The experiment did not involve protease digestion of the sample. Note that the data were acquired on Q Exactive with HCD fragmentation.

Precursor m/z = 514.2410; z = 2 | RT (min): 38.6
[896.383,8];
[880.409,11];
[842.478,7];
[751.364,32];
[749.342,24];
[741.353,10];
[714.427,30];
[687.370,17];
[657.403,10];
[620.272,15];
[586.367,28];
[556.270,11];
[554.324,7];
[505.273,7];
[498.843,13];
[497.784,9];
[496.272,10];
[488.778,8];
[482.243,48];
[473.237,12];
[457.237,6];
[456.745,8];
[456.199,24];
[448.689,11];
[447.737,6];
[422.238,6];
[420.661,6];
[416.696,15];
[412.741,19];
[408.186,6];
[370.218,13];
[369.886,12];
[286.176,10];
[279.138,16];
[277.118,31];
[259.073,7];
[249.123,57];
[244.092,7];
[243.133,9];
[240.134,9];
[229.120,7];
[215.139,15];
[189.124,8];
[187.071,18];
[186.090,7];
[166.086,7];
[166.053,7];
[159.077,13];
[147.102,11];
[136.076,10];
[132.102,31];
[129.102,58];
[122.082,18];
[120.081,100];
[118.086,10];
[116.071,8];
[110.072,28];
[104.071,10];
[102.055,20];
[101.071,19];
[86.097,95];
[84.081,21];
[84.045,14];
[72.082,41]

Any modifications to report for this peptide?
Modified: yes (oxidation on M7).

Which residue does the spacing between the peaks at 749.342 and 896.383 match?
gap=147.041; residue=methionine (M) with oxidation; residue mass=147.035

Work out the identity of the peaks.
mz,ion
132.102,y1
279.138,y2
408.186,y3
751.364,y6
880.409,y7
277.118,b2
749.342,b6
896.383,b7
448.689,b7++
215.139,y2-CH4SO
687.370,y6-CH4SO
249.123,a2
482.243,precursor-CH4SO++
473.237,internal EKTN
84.045,immonium E-H2O
84.081,immonium K-NH3
86.097,immonium L/I
102.055,immonium E
120.081,immonium F

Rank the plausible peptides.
{"FEKTNEM(+15.99)L": 0.95}

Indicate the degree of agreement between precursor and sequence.
Error -1.7 ppm vs. calculated m/z 514.2419.

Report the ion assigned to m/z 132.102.
At m/z 132.102 the ion is y1, which denotes the last residue (L), charge 1+.

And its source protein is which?
KxDL motif-containing protein 1 (KXD1, Q9BQD3), residues 38 to 45.